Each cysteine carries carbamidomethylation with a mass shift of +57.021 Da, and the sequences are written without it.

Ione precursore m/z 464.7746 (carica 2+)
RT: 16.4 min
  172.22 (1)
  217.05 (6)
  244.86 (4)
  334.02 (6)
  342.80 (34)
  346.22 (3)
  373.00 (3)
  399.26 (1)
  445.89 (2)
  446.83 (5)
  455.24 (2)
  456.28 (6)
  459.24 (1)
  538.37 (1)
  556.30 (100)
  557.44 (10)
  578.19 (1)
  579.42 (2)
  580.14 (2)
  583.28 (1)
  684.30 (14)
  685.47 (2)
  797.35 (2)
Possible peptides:
  MLKPLGNR (confidence 99%)
Modified residues: none; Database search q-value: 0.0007; Species: Trichococcus patagoniensis; Precursor neutral mass: 927.535 Da; Residues the ladder does not order: M1-L2, P4-L5, G6-R8
Explained peaks: a(2) 217.05; b(2) 244.86; y(6)^2 342.80; y(3) 346.22; b(3) 373.00; y(5) 556.30; y(5) 13C 557.44; b(5) 583.28; y(6) 684.30; y(6) 13C 685.47

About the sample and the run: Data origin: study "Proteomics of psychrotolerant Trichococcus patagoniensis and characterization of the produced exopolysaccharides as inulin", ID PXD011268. Taxonomy: Trichococcus patagoniensis. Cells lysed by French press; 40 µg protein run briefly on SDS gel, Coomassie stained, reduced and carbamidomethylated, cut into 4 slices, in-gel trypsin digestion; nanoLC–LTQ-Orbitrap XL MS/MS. enzyme=trypsin. Fragmentation = CID. The fragment scans are low resolution (about ±0.5 m/z).